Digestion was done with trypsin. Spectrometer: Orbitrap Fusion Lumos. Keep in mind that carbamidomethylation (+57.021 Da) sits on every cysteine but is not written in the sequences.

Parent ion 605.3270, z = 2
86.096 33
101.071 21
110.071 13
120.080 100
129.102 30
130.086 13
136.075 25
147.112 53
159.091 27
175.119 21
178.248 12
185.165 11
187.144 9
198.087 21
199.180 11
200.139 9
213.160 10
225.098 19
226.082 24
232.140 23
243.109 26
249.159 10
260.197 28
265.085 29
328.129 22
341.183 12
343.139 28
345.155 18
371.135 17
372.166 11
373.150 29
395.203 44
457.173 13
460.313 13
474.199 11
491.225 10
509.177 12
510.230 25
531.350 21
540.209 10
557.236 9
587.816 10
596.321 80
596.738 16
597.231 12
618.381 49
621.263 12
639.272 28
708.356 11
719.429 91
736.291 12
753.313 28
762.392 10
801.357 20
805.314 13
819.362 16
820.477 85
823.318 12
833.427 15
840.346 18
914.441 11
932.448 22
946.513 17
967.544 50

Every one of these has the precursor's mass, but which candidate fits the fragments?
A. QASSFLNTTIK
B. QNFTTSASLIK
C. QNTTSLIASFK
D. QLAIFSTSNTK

Option B. Totals of matched b and y ions: 2 for A, 10 for B, 3 for C and 1 for D.

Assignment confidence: near certain, 99%
Explained peaks: 86.10 (imm. L/I), 101.07 (a1), 120.08 (imm. F), 129.10 (y1-18), 130.09 (y1-17), 147.11 (y1), 225.10 (b2-18), 226.08 (b2-17), 243.11 (b2), 260.20 (y2), 372.17 (b3-18), 373.15 (b3-17), 460.31 (y4), 474.20 (b4-17), 491.23 (b4), 531.35 (y5), 596.32 (p-18(2+)), 618.38 (y6), 719.43 (y7), 819.36 (b8-18), 820.48 (y8), 932.45 (b9-18), 967.54 (y9)